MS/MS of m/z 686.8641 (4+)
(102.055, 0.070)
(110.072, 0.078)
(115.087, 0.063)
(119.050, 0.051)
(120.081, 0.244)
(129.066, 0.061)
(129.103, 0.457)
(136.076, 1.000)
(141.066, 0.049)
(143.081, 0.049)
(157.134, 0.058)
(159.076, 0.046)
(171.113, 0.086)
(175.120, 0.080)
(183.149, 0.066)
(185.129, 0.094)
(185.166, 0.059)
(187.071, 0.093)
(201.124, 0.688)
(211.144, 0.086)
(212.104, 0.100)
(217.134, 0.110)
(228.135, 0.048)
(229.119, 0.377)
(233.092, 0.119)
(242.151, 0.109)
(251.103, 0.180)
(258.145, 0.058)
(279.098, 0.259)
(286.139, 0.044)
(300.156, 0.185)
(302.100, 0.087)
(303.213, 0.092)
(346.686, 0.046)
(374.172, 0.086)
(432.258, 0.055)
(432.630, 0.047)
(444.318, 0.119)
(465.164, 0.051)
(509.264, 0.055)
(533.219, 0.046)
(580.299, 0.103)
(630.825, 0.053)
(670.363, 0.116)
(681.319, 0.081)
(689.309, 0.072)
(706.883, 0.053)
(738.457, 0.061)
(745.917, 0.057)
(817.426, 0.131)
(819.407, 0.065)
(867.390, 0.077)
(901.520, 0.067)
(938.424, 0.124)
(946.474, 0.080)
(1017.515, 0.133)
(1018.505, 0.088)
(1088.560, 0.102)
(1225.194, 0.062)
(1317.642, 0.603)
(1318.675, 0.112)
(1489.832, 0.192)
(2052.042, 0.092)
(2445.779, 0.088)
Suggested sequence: YDADLKPILGEVIGTAAAEFTHERK (confidence 99%)
Formula: C123H194N32O39; Mass error: +3.3 ppm; Explained intensity: 70%; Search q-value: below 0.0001; Stretches of unproven order: Y1-D2, A3-D4, L5-I13, T21-H22, R24-K25
Fragment ions: 136.076 (immonium Y), 201.124 (int. DL-CO), 1317.642 (y12), 129.103 (y1-H2O), 229.119 (int. DL), 279.098 (b2), 120.081 (immonium F), 300.156 (int. ADL), 251.103 (a2), 1017.515 (y8), 817.426 (y6), 670.363 (y5), 580.299 (y10^2), 1088.560 (y9), 187.071 (int. DA), 303.213 (y2), 302.100 (int. DAD), 211.144 (int. PI), 171.113 (int. LG), 946.474 (y7), 110.072 (immonium H), 689.309 (b6-NH3), 102.055 (immonium E), 183.149 (int. PI-CO), 115.087 (int. AA-CO), 432.258 (y3), 509.264 (y8^2), 630.825 (y11^2), 465.164 (b4), 143.081 (int. AA), 141.066 (int. GT-H2O), 159.076 (int. GT), 286.139 (int. GEV)

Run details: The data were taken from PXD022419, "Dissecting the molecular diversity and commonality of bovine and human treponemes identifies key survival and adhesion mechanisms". Sample conditions: material: cell pellet. The peptides result from digestion with trypsin. The instrument was Q Exactive.